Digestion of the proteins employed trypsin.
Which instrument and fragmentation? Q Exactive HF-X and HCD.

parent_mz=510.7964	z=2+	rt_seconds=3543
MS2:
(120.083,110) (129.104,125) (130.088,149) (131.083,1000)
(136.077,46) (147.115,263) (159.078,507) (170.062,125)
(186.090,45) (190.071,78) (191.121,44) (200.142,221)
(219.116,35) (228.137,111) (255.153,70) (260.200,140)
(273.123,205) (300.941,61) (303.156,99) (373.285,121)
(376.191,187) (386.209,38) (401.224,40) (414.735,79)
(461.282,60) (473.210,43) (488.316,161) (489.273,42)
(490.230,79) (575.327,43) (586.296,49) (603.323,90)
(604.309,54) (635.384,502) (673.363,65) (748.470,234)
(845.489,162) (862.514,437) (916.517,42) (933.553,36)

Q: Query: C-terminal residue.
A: Lysine, written K.

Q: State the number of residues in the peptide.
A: A total of 9 residues.

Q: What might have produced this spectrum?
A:
- SANLFDLIK [very strong]

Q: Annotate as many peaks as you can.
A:
147.115 → y1
260.200 → y2
373.285 → y3
488.316 → y4
635.384 → y5
748.470 → y6
862.514 → y7
933.553 → y8
159.078 → b2
273.123 → b3
386.209 → b4
129.104 → y1-18
130.088 → y1-17
845.489 → y7-17
916.517 → y8-17
131.083 → a2
186.090 → int AN
200.142 → int NL-28
228.137 → int NL
376.191 → int LFD
489.273 → int LFDL
120.083 → immonium F

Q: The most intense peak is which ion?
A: What appears at m/z 131.083 is a2, namely the first 2 residues (SA), charge 1+, minus CO.